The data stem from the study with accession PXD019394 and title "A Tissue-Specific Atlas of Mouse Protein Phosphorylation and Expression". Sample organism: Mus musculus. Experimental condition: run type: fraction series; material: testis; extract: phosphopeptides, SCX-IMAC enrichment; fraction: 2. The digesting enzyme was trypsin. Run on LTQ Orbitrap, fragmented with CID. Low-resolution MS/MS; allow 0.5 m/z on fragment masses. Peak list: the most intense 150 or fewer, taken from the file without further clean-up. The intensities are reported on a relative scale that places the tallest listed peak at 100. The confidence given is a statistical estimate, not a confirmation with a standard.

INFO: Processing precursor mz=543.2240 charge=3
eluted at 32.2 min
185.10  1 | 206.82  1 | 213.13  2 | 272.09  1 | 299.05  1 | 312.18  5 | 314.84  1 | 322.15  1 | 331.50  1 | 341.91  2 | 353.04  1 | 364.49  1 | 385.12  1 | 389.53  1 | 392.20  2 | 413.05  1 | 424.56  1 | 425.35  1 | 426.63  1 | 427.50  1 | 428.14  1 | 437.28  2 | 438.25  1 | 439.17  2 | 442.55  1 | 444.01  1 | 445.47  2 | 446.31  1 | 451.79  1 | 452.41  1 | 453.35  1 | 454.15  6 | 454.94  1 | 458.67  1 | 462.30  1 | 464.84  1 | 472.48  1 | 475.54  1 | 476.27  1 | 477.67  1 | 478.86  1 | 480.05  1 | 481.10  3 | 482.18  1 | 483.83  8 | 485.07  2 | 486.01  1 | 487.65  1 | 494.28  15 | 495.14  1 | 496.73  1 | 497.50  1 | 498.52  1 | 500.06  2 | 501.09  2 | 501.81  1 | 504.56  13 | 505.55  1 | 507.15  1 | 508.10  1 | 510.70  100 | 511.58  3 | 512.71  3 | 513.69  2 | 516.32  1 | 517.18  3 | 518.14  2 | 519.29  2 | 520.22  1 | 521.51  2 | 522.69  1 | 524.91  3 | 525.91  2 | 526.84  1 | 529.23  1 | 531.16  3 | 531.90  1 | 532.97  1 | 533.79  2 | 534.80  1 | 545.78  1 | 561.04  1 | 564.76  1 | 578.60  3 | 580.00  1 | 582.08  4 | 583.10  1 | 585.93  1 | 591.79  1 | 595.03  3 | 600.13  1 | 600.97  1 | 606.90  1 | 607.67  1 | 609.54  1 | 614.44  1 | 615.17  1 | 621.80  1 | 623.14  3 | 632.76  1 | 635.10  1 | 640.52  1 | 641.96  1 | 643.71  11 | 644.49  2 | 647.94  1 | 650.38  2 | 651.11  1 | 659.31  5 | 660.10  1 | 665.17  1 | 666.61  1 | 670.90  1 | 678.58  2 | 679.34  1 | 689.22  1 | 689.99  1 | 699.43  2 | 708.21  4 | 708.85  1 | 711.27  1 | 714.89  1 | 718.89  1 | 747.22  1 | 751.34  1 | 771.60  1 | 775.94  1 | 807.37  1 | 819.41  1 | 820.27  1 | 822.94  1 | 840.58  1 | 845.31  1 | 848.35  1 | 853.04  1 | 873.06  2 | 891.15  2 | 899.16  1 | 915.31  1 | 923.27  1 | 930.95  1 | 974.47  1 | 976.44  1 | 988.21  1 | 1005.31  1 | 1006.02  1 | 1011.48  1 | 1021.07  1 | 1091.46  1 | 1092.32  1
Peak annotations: 623.14 = y(5), 312.18 = y(5)^2+, 643.71 = y(11)^2+, 708.21 = y(12)^2+, 213.13 = b(2), 659.31 = y(12)-98^2+, 454.15 = b(9)-98^2+, 494.28 = b(9)-18^2+, 510.70 = precursor-98^3+
Putative IDs:
1. VIEPPAAS[Phospho]C[Carbamidomethyl]PSS[Phospho]PR (80%)
2. VIEPPAAS[Phospho]C[Carbamidomethyl]PS[Phospho]SPR (20%)
The site of the modification is ambiguous.
From protein: Ral guanine nucleotide dissociation stimulator-like 3 (Rgl3, Q3UYI5) | Position in protein: 499-512 | Measured neutral mass: 1626.650 Da